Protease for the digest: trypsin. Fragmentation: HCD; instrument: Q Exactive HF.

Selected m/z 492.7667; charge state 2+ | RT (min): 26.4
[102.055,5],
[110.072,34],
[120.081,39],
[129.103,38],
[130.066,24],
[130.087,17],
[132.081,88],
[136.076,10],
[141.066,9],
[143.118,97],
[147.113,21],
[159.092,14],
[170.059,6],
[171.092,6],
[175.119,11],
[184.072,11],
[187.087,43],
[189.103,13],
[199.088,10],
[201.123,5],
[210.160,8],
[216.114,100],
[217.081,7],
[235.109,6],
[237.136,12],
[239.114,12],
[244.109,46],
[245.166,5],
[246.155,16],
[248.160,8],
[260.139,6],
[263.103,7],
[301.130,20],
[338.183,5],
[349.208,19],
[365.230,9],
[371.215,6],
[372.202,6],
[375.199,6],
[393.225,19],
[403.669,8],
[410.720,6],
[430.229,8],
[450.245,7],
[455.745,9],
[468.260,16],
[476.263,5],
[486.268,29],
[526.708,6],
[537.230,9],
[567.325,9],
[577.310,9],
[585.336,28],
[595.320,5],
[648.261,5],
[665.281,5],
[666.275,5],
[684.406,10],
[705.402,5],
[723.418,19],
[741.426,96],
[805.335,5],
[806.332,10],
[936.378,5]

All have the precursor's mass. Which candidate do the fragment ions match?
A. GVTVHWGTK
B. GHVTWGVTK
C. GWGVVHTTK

C, which is GWGVVHTTK. Matches among the b and y ions: 2 for A, 2 for B and 10 for C.

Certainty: 0.99
Ion assignments: {"y1": 147.11, "y2": 248.16, "y3": 349.21, "y4": 486.27, "y5": 585.34, "y6": 684.41, "y7": 741.43, "y7²⁺": 371.22, "b2": 244.11, "b3": 301.13, "y1-H2O": 129.10, "y1-NH3": 130.09, "y4-H2O": 468.26, "y5-H2O": 567.33, "y7-H2O": 723.42, "y8-NH3²⁺": 455.75, "a2": 216.11, "VH internal": 237.14, "HT internal": 239.11, "VHT internal": 338.18, "GVVH internal": 393.23, "imm. H": 110.07, "imm. W": 159.09}